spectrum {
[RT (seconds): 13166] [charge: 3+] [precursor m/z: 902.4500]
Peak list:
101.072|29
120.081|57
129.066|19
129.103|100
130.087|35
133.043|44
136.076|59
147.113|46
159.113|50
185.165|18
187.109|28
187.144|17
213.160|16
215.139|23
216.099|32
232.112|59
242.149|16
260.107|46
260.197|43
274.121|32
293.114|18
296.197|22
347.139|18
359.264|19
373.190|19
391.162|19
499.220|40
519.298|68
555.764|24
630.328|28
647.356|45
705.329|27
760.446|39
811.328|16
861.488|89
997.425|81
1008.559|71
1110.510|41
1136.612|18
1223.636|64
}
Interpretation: SVM[Oxidation]DKQYEILC[Carbamidomethyl]VSQFTLQC[Carbamidomethyl]VLK (firm)
Mods: oxidation on M3, carbamidomethylation on C11 and carbamidomethylation on C19
Monoisotopic mass: 2704.3274 Da
Error: +0.3 ppm
Explained intensity: 96%
Bonds covered: 14 of 21
Source protein: D-aminoacyl-tRNA deacylase 1 (DTD1, Q8TEA8)
Location: 66-87
Protein's organism: Homo sapiens
Annotated peaks: 147.113 = y1; 260.197 = y2; 359.264 = y3; 519.298 = y4; 647.356 = y5; 760.446 = y6; 861.488 = y7; 1008.559 = y8; 1136.612 = y9; 1223.636 = y10; 187.109 = b2; 705.329 = b6; 997.425 = b8; 499.220 = b8++; 1110.510 = b9; 555.764 = b9++; 129.103 = y1-H2O; 130.087 = y1-NH3; 630.328 = y5-NH3; 159.113 = a2; 185.165 = int(VL-CO); 187.144 = int(TL-CO); 213.160 = int(VL); 215.139 = int(TL); 216.099 = int(SQ); 232.112 = int(C[Carbamidomethyl]V-CO); 242.149 = int(LQ); 260.107 = int(C[Carbamidomethyl]V); 274.121 = int(LC[Carbamidomethyl]); 293.114 = int(YE); 347.139 = int(C[Carbamidomethyl]VS); 373.190 = int(LC[Carbamidomethyl]V); 391.162 = int(M[Oxidation]DK); 101.072 = imm. Q; 120.081 = imm. F; 133.043 = imm. C(cam); 136.076 = imm. Y

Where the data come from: Source species: Homo sapiens. Sample details: material: fibroblast cells; treatment: interleukin 1-beta; extract: nuclear protein fraction; method: data-dependent LC-MS/MS, Q Exactive, label-free. Proteolysis was carried out with trypsin. Fragmentation was done with HCD.